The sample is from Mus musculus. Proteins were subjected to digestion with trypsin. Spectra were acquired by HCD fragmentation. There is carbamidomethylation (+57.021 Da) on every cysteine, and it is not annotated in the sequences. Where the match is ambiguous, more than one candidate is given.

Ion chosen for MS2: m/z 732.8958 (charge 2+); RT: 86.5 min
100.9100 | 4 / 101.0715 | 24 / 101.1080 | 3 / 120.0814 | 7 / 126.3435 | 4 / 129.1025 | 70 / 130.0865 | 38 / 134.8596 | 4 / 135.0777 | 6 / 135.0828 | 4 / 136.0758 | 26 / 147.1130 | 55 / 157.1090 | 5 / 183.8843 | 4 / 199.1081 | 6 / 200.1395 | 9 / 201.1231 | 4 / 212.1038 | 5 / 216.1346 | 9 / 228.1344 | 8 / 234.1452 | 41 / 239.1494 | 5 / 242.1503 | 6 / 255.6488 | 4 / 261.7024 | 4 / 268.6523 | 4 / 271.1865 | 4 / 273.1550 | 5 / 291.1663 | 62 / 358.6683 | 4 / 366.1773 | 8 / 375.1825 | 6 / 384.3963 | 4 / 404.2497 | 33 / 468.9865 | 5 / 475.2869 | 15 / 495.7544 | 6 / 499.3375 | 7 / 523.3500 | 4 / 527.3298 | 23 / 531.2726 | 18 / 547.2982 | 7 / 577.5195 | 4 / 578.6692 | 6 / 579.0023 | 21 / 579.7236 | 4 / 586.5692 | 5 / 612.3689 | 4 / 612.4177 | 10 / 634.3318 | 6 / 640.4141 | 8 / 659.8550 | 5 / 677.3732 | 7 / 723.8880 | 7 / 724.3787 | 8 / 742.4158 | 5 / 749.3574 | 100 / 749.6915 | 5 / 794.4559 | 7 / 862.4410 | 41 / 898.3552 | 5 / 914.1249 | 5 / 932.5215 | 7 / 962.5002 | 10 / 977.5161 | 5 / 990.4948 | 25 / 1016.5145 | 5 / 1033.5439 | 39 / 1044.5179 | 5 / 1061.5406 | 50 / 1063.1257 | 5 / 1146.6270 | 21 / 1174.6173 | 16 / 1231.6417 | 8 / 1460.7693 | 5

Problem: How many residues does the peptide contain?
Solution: Its length is 13 residues.

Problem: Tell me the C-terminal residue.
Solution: K, that is, lysine.

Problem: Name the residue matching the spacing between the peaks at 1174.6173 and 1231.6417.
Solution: Gap of 57.0244 observed, consistent with residue mass 57.0215 for glycine (G).

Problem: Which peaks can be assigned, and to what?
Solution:
147.1130	y1 +K
234.1452	y2 +S
291.1663	y3 +G
404.2497	y4 +L
475.2869	y5 +A
547.2982	b4
634.3318	b5 +S
749.3574	b6 +D
375.1825	b6²⁺
862.4410	b7 +L
990.4948	b8 +Q
495.7544	b8²⁺
1061.5406	b9 +A
531.2726	b9²⁺
1174.6173	b10 +L
1231.6417	b11 +G
129.1025	y1-H2O
130.0865	y1-NH3
216.1346	y2-H2O
273.1550	y3-H2O
366.1773	b6-H2O²⁺
1044.5179	b9-NH3
962.5002	a8
1033.5439	a9
1146.6270	a10
723.8880	p-H2O²⁺
724.3787	p-NH3²⁺
200.1395	int(NL-CO)
228.1344	int(NL)
242.1503	int(LQ)
101.0715	imm(Q)
101.1080	imm(K)
136.0758	imm(Y)

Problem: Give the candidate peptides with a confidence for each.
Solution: RNLYSDLQALGSK
How sure: secure
Other possibilities: none found

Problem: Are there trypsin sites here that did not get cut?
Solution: 1 missed, following R1.

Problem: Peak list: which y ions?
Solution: y1, y2, y3, y4 and y5.

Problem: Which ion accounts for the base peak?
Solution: m/z 749.3574 is identified as b6, representing the first 6 residues (RNLYSD), charge 1+.

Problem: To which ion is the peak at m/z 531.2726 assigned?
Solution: m/z 531.2726: b9²⁺, the first 9 residues (RNLYSDLQA), charge 2+.